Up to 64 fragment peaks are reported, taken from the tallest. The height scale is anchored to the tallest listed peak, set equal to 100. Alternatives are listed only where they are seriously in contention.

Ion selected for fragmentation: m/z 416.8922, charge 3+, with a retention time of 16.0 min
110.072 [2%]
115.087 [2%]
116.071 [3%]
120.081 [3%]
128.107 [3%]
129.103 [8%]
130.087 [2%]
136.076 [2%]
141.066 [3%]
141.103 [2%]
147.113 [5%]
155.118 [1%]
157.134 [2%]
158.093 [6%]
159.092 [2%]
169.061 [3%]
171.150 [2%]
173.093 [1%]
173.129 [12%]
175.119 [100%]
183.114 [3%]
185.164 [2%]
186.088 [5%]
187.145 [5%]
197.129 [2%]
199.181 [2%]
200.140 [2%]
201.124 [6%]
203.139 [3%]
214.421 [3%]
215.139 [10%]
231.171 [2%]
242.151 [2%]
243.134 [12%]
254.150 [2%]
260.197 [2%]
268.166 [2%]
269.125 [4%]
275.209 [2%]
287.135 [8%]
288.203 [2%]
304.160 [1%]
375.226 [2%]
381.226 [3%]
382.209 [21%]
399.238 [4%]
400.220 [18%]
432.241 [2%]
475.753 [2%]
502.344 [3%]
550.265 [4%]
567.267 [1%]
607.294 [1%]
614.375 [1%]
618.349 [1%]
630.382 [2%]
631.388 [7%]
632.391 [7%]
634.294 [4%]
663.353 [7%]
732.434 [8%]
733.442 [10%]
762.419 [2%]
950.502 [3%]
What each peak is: 129.103 = y1-H2O, 130.087 = y1-NH3, 147.113 = y1, 158.093 = a2, 169.061 = b2-NH3, 186.088 = b2, 275.209 = y2, 432.241 = y7²⁺, 475.753 = y8²⁺, 550.265 = y4, 663.353 = y5, 762.419 = y6, 950.502 = y8
Shortlist:
1. ANISTVIC(+57.02)DKK 0.90
Modifications: carbamidomethylation on C8; Calculated monoisotopic mass: 1247.6544 Da; Precursor mass error: +0.3 ppm; Order not shown by the fragments: A1-N2, C8-D9

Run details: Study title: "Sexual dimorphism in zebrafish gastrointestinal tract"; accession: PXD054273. The sample derives from Danio rerio. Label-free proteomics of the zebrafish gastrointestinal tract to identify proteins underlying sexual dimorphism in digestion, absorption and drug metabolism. Recorded for this sample: material: gastrointestinal tract. Digestion of the proteins employed trypsin. Instrument and fragmentation method: Q Exactive HF, HCD.